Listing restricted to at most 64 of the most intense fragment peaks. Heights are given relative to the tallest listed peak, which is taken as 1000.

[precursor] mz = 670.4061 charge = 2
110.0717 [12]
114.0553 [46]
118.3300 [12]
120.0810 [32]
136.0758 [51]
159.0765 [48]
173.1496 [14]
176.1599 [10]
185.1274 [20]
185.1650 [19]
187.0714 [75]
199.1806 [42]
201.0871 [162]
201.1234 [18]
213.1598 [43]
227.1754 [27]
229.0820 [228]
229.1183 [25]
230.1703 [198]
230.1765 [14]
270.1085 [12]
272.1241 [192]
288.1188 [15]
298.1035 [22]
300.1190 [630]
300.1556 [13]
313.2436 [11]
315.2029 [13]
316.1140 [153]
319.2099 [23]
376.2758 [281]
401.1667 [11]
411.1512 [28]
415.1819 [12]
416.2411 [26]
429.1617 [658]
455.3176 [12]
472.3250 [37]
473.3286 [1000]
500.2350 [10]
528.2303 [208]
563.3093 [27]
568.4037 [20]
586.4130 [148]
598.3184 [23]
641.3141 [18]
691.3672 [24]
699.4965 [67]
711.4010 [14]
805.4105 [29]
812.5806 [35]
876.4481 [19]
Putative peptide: [Acetyl]-ADAEVIILPK[TMT6plex] (confidence 99%)
Mods: acetylation on the N-terminus and a TMT 6/10/11-plex tag on K10 | Bond coverage: 9 of 9 | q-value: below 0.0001 | Protein's organism: Homo sapiens | Neutral mass: 1338.798 Da | Stretches of unproven order: none
Identified fragments:
110.0717 [12] ?
114.0553 [46] b1
118.3300 [12] ?
120.0810 [32] ?
136.0758 [51] ?
159.0765 [48] int DA-CO
173.1496 [14] ?
176.1599 [10] ?
185.1274 [20] ?
185.1650 [19] int VI-CO
187.0714 [75] int DA
199.1806 [42] int II-CO
201.0871 [162] a2
201.1234 [18] int EV-CO
213.1598 [43] int VI
227.1754 [27] int II
229.0820 [228] b2
229.1183 [25] int EV
230.1703 [198] whole tag
230.1765 [14] ?
270.1085 [12] ?
272.1241 [192] a3
288.1188 [15] ?
298.1035 [22] int DAE-H2O
300.1190 [630] b3
300.1556 [13] int AEV
313.2436 [11] ?
315.2029 [13] ?
316.1140 [153] int DAE
319.2099 [23] ?
376.2758 [281] y1
401.1667 [11] a4
411.1512 [28] b4-H2O
415.1819 [12] int DAEV
416.2411 [26] ?
429.1617 [658] b4
455.3176 [12] y2-H2O
472.3250 [37] ?
473.3286 [1000] y2
500.2350 [10] a5
528.2303 [208] b5
563.3093 [27] ?
568.4037 [20] y3-H2O
586.4130 [148] y3
598.3184 [23] ?
641.3141 [18] b6
691.3672 [24] ?
699.4965 [67] y4
711.4010 [14] ?
805.4105 [29] ?
812.5806 [35] y5
876.4481 [19] ?

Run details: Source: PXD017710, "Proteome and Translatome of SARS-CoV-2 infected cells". The sample was sourced from Homo sapiens. Recorded for this sample: run type: fraction series; material: cells; fraction: 3. The protein sample was treated with trypsin for digestion. These are HCD spectra acquired on Q Exactive HF.